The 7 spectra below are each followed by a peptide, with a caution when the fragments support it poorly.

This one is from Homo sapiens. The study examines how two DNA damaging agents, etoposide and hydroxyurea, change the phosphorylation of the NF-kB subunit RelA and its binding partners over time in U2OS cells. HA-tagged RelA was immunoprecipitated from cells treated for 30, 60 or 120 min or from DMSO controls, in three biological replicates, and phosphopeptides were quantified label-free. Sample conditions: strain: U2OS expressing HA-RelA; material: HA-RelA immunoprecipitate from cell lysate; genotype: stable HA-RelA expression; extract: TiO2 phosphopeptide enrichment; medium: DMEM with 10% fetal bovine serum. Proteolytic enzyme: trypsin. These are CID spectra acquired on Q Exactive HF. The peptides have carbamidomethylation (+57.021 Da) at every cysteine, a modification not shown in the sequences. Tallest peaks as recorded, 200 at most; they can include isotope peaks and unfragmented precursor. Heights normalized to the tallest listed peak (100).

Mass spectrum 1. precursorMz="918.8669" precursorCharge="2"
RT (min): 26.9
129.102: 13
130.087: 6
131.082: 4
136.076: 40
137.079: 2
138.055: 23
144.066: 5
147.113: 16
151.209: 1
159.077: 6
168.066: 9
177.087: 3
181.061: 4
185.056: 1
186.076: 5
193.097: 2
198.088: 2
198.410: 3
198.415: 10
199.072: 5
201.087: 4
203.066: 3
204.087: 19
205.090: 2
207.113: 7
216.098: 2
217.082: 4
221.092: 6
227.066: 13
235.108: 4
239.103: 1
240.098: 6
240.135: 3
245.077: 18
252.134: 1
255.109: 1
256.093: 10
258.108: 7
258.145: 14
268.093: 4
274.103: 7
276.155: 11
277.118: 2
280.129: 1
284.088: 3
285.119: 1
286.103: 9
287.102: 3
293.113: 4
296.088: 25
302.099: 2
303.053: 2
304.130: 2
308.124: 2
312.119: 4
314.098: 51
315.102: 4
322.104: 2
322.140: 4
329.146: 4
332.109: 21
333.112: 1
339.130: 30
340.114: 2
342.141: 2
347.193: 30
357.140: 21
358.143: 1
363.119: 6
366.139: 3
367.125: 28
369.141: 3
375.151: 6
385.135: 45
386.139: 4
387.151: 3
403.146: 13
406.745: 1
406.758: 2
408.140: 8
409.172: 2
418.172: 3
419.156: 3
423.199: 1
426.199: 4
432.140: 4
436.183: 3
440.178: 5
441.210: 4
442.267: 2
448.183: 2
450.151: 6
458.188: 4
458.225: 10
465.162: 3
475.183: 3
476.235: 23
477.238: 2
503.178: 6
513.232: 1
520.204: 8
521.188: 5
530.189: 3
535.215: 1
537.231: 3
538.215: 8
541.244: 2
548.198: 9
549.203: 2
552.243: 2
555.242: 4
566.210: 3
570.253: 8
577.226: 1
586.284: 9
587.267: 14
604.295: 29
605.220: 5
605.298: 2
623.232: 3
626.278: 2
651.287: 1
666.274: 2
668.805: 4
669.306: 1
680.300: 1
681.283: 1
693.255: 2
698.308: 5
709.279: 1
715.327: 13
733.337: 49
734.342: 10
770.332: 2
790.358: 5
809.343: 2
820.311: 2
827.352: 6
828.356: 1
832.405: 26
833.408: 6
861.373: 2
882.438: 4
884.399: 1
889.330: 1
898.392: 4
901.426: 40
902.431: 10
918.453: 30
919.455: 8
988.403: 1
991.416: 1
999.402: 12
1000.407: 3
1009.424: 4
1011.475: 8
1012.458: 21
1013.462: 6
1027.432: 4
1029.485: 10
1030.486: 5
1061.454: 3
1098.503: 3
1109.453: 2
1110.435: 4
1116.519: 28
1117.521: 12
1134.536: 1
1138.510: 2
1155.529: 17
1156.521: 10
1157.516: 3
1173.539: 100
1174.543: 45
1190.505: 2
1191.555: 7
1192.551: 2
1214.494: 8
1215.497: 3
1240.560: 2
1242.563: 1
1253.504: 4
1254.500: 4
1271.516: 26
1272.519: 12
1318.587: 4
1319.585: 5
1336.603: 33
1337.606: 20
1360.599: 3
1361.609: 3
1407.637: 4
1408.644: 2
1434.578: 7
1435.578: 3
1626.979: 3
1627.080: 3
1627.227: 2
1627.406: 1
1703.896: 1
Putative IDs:
- EDSAYGSQS[Phospho]VEQEAEK (secure, 99%)
Peaks accounted for: y1-H2O = 129.102, y1-NH3 = 130.087, internal SA-CO = 131.082, immonium Y = 136.076, immonium Y iso1 = 137.079, y1 = 147.113, internal SA = 159.077, internal DS-H2O = 185.056, internal YG-CO = 193.097, internal SQ-H2O = 198.088, internal EA = 201.087, internal DS = 203.066, internal AY-CO = 207.113, internal SQ = 216.098, a2 = 217.082, internal YG = 221.092, b2-H2O = 227.066, internal AY = 235.108, internal EQ-H2O = 240.098, b2 = 245.077, internal DSA-H2O = 256.093, internal EQ = 258.108, y2-H2O = 258.145, internal DSA = 274.103, y2 = 276.155, internal SAY-H2O = 304.130, internal YGS = 308.124, b3-H2O = 314.098, b3-H2O iso1 = 315.102, internal SAY = 322.140, internal QEA = 329.146, b3 = 332.109, b3 iso1 = 333.112, y3 = 347.193, internal EQE-H2O = 369.141, a4 = 375.151, b4-H2O = 385.135, b4-H2O iso1 = 386.139, internal EQE = 387.151, b4 = 403.146, internal YGSQ = 436.183, internal EQEA = 458.188, y4-H2O = 458.225, y4 = 476.235, y4 iso1 = 477.238, a5 = 538.215, b5-H2O = 548.198, b5-H2O iso1 = 549.203, b5 = 566.210, y5-H2O = 586.284, y5-NH3 = 587.267, y5 = 604.295, b6-H2O = 605.220, y5 iso1 = 605.298, b6 = 623.232, y12-H3PO4++ = 668.805, y12-H3PO4++ iso1 = 669.306, y12-NH3++ = 709.279, y6-H2O = 715.327, y6 = 733.337, y6 iso1 = 734.342, b8-H2O = 820.311, y7 = 832.405, y7 iso1 = 833.408, y8-H3PO4 = 901.426, y8-H3PO4 iso1 = 902.431, y8 = 999.402, y8 iso1 = 1000.407, y9-H3PO4 = 1029.485, y9-H3PO4 iso1 = 1030.486, y9-H2O = 1109.453, y9-NH3 = 1110.435, y10-H3PO4 = 1116.519, y10-H3PO4 iso1 = 1117.521, y11-H3PO4 = 1173.539, y11-H3PO4 iso1 = 1174.543, y10 = 1214.494, y10 iso1 = 1215.497, y11-H2O = 1253.504, y11-H2O iso1 = 1254.500, y11 = 1271.516, y11 iso1 = 1272.519, y12-H3PO4 = 1336.603, y12-H3PO4 iso1 = 1337.606, y13-H3PO4 = 1407.637, y13-H3PO4 iso1 = 1408.644, y12 = 1434.578, y12 iso1 = 1435.578

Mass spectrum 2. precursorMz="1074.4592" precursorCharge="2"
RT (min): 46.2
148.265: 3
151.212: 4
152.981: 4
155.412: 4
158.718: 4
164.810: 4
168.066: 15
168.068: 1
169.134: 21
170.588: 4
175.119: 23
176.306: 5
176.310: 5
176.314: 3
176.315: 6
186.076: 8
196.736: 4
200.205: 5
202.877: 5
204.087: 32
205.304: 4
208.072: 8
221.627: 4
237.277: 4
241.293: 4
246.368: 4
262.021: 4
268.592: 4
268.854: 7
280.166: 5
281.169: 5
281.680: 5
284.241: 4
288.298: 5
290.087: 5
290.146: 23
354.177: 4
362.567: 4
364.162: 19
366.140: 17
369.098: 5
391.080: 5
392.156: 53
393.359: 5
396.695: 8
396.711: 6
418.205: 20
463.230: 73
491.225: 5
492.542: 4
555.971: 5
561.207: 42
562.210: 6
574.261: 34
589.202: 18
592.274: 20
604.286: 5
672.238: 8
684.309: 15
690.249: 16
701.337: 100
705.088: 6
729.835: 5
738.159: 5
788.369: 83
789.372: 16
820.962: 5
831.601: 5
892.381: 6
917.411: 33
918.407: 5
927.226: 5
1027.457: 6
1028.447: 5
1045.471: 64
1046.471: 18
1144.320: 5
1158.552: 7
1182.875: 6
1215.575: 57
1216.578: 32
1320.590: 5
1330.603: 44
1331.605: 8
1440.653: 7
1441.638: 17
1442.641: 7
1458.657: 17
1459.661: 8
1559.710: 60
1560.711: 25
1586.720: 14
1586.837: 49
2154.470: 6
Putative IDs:
- [Gln->pyro-Glu]-QNS[Phospho]PVTQDGIQESPWQDR (secure, 99%)
Peaks accounted for: y1 = 175.119, b2-H2O = 208.072, y2 = 290.146, b4-H3PO4 = 392.156, y3 = 418.205, b5-H3PO4 = 491.225, a5 = 561.207, a5 iso1 = 562.210, b5 = 589.202, b6-H3PO4 = 592.274, y4 = 604.286, b6-H2O = 672.238, y5-NH3 = 684.309, b6 = 690.249, y5 = 701.337, y12++ = 729.835, y6 = 788.369, y6 iso1 = 789.372, b9-H3PO4 = 892.381, y7 = 917.411, y7 iso1 = 918.407, y8-H2O = 1027.457, y8-NH3 = 1028.447, y8 = 1045.471, y8 iso1 = 1046.471, y9 = 1158.552, y10 = 1215.575, y10 iso1 = 1216.578, y11 = 1330.603, y11 iso1 = 1331.605, y12-H2O = 1440.653, y12-NH3 = 1441.638, y12-NH3 iso1 = 1442.641, y12 = 1458.657, y12 iso1 = 1459.661, y13 = 1559.710, y13 iso1 = 1560.711

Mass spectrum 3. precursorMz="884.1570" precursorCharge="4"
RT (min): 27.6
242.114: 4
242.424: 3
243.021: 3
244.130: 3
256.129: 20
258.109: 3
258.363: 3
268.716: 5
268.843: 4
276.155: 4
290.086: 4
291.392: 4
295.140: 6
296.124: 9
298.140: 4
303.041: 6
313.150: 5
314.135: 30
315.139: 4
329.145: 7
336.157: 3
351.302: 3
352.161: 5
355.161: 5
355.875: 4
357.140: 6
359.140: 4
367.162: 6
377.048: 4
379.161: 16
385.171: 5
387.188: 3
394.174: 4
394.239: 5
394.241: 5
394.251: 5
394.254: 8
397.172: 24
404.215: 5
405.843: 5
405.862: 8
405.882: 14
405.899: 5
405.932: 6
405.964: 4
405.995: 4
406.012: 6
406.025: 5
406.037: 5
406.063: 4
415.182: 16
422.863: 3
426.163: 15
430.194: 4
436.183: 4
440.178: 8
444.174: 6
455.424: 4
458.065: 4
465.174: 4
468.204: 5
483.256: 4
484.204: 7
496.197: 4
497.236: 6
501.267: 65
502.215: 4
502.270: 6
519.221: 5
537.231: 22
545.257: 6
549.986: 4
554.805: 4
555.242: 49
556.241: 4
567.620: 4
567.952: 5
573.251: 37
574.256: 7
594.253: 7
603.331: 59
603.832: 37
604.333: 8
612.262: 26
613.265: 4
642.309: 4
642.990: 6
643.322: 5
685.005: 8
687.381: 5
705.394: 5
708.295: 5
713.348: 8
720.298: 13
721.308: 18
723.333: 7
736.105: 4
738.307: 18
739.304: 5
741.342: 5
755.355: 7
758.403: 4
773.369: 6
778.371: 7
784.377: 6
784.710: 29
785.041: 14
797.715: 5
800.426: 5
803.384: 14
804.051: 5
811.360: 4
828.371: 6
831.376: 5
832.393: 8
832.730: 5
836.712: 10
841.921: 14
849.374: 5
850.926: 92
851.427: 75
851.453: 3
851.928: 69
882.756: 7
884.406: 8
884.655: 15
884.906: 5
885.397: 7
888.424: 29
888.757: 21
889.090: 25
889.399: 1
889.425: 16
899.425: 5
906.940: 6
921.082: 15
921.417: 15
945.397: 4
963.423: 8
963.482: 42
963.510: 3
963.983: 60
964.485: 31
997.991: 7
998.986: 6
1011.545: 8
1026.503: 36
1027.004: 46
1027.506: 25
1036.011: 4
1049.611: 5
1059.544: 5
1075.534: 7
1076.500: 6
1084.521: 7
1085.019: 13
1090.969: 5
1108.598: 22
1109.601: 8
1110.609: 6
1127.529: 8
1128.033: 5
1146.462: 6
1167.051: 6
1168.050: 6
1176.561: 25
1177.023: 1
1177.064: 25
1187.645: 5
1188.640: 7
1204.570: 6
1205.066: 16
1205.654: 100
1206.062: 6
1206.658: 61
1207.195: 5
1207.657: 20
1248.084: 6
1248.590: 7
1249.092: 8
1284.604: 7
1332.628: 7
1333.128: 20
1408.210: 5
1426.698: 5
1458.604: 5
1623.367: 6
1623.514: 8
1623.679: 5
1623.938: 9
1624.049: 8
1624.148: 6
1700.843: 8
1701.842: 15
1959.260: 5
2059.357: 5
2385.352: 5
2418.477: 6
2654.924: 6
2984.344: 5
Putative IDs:
- SLPESTSAPASGPSDGS[Phospho]PQPCTHPPGPVKEPQEK (probable, 90%)
Peaks accounted for: internal SGP = 242.114, internal SAP = 256.129, y2 = 276.155, internal PES-H2O = 296.124, internal PASG = 313.150, internal PES = 314.135, internal PES iso1 = 315.139, internal SGPS = 329.145, internal EPQ = 355.161, internal GPSD = 357.140, internal PCT = 359.140, y3-NH3 = 387.188, y3 = 404.215, internal PEST = 415.182, y4-H2O = 483.256, internal EPQE = 484.204, internal PCTH = 496.197, internal PASGPS = 497.236, y4 = 501.267, internal PESTS = 502.215, y4 iso1 = 502.270, y10++ = 554.805, y15+++ = 567.620, y15+++ iso1 = 567.952, internal PESTSA = 573.251, internal PESTSA iso1 = 574.256, y11++ = 603.331, y11++ iso1 = 603.832, y11++ iso2 = 604.333, internal PQPCTH = 721.308, b8-H2O = 755.355, y6 = 758.403, b8 = 773.369, y15-H2O++ = 841.921, y15++ = 850.926, y15++ iso1 = 851.427, y15++ iso2 = 851.928, y26+++ = 921.082, y26+++ iso1 = 921.417, y17++ = 963.482, y17++ iso1 = 963.983, y17++ iso2 = 964.485, y18-H3PO4++ = 997.991, y9 = 1011.545, y19-H3PO4++ = 1026.503, y19-H3PO4++ iso1 = 1027.004, y19-H3PO4++ iso2 = 1027.506, y10 = 1108.598, y10 iso1 = 1109.601, y10 iso2 = 1110.609, y21-H3PO4++ = 1127.529, y21-H3PO4++ iso1 = 1128.033, y11-H2O = 1187.645, y11-H2O iso1 = 1188.640, y23-H3PO4++ = 1204.570, y23-H3PO4++ iso1 = 1205.066, y11 = 1205.654, y11 iso1 = 1206.658, y11 iso2 = 1207.657, y24-H3PO4++ = 1248.084, y24-H3PO4++ iso1 = 1248.590, y24-H3PO4++ iso2 = 1249.092, y15 = 1700.843, y15 iso1 = 1701.842

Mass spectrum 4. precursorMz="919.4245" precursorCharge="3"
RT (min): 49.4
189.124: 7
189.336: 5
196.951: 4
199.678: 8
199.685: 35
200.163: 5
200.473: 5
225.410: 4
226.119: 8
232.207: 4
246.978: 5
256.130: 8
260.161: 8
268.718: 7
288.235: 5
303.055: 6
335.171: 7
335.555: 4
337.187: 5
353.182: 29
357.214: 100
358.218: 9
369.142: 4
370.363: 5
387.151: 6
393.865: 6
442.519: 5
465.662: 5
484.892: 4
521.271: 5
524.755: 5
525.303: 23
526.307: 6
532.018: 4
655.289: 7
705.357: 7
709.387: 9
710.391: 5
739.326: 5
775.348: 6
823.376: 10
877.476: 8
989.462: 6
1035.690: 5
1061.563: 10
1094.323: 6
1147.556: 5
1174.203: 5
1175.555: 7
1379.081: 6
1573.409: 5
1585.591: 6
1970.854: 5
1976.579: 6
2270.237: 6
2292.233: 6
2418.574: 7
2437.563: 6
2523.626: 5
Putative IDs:
- STSPSDSLPCSLAGS[Phospho]PAPSPAPSPAPAGL (favoured, 70%)
- STSPSDSLPCS[Phospho]LAGSPAPSPAPSPAPAGL (outside chance, 15%)
- STSPSDSLPCSLAGSPAPS[Phospho]PAPSPAPAGL (outside chance, 5%)
The doubt is over which residue is modified.
Peaks accounted for (first sequence): y2 = 189.124, internal PAG = 226.119, internal APS = 256.130, y3 = 260.161, internal PAPA = 337.187, internal PAPS = 353.182, y4 = 357.214, y4 iso1 = 358.218, internal SPSD = 387.151, internal PAPSPA = 521.271, y6 = 525.303, y6 iso1 = 526.307, y8 = 709.387, y8 iso1 = 710.391, b8 = 775.348, y10 = 877.476, y12 = 1061.563

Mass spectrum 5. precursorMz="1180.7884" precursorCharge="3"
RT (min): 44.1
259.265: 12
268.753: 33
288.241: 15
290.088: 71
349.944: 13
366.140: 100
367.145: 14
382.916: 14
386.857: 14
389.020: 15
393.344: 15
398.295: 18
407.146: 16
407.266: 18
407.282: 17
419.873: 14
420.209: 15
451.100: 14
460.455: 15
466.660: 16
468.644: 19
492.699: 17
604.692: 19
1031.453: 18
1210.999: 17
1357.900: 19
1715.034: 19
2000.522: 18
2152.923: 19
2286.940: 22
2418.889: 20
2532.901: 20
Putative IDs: none found

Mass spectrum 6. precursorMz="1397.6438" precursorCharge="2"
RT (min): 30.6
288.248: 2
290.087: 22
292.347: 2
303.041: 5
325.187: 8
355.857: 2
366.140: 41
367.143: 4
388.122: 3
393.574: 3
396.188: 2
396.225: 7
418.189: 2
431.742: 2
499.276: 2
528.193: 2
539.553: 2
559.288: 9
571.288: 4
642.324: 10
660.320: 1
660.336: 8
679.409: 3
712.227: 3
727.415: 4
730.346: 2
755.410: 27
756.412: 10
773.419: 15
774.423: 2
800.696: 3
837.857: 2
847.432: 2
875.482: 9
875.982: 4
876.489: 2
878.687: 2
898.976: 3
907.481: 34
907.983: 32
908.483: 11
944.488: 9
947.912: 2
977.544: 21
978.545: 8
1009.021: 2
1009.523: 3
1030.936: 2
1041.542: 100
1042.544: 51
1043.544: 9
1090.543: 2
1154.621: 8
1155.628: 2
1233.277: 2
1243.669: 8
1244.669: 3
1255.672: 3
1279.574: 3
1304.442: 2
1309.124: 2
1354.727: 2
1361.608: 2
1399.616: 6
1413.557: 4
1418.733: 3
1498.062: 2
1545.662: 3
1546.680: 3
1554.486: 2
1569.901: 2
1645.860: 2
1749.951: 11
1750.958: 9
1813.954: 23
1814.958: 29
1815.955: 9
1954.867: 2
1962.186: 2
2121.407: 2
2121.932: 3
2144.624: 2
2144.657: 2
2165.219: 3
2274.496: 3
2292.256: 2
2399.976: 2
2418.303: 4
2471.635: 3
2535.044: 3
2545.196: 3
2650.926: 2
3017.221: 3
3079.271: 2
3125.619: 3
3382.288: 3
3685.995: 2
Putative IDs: unidentified

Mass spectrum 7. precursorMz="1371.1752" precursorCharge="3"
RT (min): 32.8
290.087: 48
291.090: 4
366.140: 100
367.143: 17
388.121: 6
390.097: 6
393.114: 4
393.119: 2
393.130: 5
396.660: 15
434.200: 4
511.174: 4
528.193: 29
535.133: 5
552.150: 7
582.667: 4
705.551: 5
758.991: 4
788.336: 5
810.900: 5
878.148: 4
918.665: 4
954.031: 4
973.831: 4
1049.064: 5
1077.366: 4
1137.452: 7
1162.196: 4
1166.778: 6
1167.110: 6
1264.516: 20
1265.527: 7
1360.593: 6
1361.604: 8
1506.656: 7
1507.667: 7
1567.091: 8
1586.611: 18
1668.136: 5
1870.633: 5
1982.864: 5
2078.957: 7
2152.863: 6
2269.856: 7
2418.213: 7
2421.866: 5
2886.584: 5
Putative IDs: no confident match